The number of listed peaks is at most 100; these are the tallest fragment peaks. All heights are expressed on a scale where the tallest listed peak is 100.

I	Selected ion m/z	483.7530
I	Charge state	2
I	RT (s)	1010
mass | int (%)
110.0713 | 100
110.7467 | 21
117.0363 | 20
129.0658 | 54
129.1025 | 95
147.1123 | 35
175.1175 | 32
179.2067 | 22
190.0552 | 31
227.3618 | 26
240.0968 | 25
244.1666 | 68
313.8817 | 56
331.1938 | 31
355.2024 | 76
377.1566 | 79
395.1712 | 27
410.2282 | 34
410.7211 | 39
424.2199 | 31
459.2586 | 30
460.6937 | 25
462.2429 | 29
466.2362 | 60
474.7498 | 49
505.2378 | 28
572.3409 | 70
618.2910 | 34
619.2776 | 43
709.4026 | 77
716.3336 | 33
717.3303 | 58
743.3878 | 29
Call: EQHLQSPK 0.99
Modifications: none
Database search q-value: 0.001
Protein match: Semaphorin-4A (SEMA4A, Q9H3S1)
Taxon: Homo sapiens
Neutral mass: 965.491 Da
Identified fragments:
* 110.07 = Imm-H
* 129.10 = y1-H2O
* 377.16 = b3-H2O
* 709.40 = y6
* 355.20 = y6(2+)
* 572.34 = y5
* 244.17 = y2
* 474.75 = parent-H2O(2+)
* 619.28 = b5-NH3
* 410.72 = y7-NH3(2+)
* 147.11 = y1
* 410.23 = y7-H2O(2+)
* 618.29 = b5-H2O
* 331.19 = y3
* 459.26 = y4
* 395.17 = b3
* 240.10 = b2-H2O

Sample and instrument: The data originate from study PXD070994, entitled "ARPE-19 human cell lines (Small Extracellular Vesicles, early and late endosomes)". Sample origin: Homo sapiens. Sample details: strain: ARPE-19; material: small extracellular vesicles. The proteins underwent trypsin digestion. The instrument was Q Exactive HF.